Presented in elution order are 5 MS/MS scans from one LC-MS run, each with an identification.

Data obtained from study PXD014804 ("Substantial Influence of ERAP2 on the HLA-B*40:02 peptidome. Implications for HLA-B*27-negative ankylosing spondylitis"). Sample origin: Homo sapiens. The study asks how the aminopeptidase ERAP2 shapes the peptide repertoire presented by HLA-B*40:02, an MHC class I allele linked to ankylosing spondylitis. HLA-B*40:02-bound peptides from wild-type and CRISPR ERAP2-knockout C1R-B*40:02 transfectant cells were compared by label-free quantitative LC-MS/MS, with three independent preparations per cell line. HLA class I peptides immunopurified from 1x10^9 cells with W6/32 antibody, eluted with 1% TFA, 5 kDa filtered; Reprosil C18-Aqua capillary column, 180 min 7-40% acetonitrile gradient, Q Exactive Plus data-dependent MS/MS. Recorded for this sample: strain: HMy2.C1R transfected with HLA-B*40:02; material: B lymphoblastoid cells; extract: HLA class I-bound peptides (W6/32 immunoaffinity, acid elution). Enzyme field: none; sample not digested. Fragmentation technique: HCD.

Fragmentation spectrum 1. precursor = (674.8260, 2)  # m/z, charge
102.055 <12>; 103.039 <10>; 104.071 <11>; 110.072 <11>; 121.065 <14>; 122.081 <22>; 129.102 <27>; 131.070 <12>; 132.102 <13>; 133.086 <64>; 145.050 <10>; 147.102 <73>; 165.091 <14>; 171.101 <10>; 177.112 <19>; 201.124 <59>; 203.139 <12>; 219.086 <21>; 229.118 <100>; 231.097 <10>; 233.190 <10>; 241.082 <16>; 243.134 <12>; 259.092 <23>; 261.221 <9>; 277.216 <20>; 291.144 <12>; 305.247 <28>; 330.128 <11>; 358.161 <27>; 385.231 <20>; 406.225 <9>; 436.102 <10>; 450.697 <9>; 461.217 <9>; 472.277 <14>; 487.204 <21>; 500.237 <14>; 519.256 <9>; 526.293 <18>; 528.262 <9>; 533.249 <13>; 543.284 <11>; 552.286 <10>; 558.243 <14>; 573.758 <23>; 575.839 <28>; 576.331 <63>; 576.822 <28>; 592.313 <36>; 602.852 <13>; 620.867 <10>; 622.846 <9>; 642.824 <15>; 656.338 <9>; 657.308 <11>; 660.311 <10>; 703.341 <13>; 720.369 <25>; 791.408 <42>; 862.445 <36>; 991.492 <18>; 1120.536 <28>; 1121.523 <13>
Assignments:
y1 +L: 132.102
y2 +A: 203.139
y5 +KNM[+15.9949]: 592.313
y6 +Q: 720.369
y7 +A: 791.408
y8 +A: 862.445
y9 +E: 991.492
y10 +E: 1120.536
b2 +VE: 229.118
b3 +E: 358.161
b4 +E: 487.204
b5 +A: 558.243
b9^2+: 500.237
b10^2+ +M[+15.9949]: 573.758
y6-NH3: 703.341
a2: 201.124
p-CH4SO^2+: 642.824
int. EEA: 330.128
int. KNM[+15.9949]A: 461.217
imm E: 102.055
Putative peptide: VEEEAAQKNM[+15.9949]AL
Reliability: 0.99
Mass error: +2.5 ppm | Neutral mass: 1347.637 Da | Order taken from the database: V1-E2, K8-N9

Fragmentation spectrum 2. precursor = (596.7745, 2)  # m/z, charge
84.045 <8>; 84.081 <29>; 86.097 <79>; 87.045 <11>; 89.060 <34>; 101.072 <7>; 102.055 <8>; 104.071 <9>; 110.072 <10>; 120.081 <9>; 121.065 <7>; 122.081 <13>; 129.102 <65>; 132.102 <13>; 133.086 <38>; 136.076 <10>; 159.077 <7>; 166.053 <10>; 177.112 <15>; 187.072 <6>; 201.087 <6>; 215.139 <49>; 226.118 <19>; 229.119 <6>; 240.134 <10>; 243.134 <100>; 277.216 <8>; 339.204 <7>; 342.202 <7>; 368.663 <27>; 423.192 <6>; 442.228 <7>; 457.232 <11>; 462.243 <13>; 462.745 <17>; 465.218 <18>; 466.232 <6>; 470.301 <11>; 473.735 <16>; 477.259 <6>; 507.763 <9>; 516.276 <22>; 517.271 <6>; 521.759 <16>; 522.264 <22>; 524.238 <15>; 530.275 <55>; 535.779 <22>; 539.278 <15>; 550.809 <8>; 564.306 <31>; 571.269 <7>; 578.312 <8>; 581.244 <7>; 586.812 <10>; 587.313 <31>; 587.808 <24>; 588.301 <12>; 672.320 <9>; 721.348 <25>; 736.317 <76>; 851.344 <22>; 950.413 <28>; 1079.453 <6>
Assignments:
y1 +M[+15.9949]: 166.053
y3 +KE: 423.192
y4 +T: 524.238
y6 +PD: 736.317
y6^2+: 368.663
y7 +D: 851.344
y8 +V: 950.413
y9 +E: 1079.453
b2 +IE: 243.134
b3 +V: 342.202
b4 +D: 457.232
y6-CH4SO: 672.320
a2: 215.139
int. PDTK: 442.228
int. PDTKE: 571.269
imm E-H2O: 84.045
imm K-NH3: 84.081
imm L/I: 86.097
imm E: 102.055
Putative peptide: IEVDPDTKEM[+15.9949]
Reliability: 0.99
Mass error: +1.3 ppm | Neutral mass: 1191.534 Da | Order taken from the database: P5-D6, K8-E9

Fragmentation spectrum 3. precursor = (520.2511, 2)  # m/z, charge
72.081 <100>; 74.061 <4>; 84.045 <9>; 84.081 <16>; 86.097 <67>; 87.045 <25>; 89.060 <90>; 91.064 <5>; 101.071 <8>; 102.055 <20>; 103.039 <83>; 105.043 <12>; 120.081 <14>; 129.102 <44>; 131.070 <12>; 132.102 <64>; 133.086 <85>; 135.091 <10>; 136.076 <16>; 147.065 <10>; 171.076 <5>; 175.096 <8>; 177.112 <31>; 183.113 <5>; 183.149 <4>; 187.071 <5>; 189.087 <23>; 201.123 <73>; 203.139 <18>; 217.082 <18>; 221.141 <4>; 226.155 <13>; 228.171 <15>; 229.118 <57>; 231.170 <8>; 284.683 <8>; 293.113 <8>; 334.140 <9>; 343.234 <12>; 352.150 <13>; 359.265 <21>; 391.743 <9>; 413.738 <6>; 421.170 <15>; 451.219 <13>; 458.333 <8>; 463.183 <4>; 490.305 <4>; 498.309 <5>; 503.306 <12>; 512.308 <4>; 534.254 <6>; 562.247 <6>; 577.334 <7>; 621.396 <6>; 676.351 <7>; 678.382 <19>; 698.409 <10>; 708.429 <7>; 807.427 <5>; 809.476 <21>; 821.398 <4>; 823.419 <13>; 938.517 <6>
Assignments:
y1 +L: 132.102
y2 +A: 203.139
b2 +YE: 293.113
b3 +Q: 421.170
b4 +L: 534.254
imm E-H2O: 84.045
imm L/I: 86.097
imm Q: 101.071
imm E: 102.055
imm Y: 136.076
Putative peptide: YEQLSSEAL
Reliability: 0.95
Mass error: +0.7 ppm | Neutral mass: 1038.488 Da | Order taken from the database: Y1-E2, S5-E7
Probably mixed in: VETSYVKVL [z=2] - b2 229.118, y2 231.170, y3 359.265, y4 458.333, y5 621.396, y6 708.429, b7 807.427, y7 809.476, y8 938.517

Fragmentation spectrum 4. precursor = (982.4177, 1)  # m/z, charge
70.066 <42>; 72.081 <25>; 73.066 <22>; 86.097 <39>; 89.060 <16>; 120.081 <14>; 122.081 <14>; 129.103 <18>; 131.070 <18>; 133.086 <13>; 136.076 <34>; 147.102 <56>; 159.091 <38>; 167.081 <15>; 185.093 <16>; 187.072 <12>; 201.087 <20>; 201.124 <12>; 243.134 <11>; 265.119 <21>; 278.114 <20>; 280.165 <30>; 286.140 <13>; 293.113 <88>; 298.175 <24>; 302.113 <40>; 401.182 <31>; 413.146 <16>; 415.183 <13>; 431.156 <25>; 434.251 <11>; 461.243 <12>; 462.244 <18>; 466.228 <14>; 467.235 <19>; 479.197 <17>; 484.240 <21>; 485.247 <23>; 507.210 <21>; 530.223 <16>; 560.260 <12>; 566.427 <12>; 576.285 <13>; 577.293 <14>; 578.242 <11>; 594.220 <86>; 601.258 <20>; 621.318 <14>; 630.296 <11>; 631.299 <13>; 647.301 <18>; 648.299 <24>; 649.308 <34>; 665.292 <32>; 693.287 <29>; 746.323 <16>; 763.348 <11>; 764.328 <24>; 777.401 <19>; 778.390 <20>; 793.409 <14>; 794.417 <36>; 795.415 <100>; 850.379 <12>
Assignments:
b2 +YE: 293.113
b3 +W: 479.197
b4 +D: 594.220
b5 +V: 693.287
b6 +A: 764.328
y2-H2O: 201.087
b6-H2O: 746.323
a2: 265.119
a5: 665.292
int. DVA: 286.140
int. WDV: 401.182
int. EWD-H2O: 413.146
int. DVAE: 415.183
int. EWD: 431.156
int. EWDV: 530.223
imm V: 72.081
imm Y: 136.076
imm W: 159.091
Putative peptide: YEWDVAEA
Reliability: 0.99
Mass error: +2.5 ppm | Neutral mass: 981.410 Da | Order taken from the database: Y1-E2, E7-A8

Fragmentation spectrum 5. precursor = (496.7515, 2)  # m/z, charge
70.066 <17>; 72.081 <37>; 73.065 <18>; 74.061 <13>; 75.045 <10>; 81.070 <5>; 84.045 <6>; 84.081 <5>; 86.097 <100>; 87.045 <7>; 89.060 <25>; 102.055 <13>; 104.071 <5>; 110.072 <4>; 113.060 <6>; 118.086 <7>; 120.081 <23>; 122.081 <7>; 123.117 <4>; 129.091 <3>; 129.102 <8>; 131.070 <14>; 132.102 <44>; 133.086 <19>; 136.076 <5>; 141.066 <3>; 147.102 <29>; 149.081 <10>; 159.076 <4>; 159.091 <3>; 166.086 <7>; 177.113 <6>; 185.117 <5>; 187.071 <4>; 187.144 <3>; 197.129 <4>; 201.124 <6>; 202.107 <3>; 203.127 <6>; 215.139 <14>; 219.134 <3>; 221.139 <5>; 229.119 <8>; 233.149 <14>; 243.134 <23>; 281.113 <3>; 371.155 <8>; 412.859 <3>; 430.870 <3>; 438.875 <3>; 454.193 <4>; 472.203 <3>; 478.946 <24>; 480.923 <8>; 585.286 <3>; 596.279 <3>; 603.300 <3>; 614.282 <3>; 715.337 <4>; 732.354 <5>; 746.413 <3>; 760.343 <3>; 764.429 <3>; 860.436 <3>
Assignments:
y1 +I: 132.102
y2 +T: 233.149
y6: 603.300
b2 +LE: 243.134
b7: 760.343
y6-H2O: 585.286
y7-H2O: 732.354
a2: 215.139
int. PSGE: 371.155
int. PSGET: 472.203
imm P: 70.066
imm T: 74.061
imm E-H2O: 84.045
imm L/I: 86.097
imm E: 102.055
imm F: 120.081
Putative peptide: LEFPSGETI
Reliability: 0.95
Mass error: +2.2 ppm | Neutral mass: 991.488 Da | Order taken from the database: L1-E2, P4-E7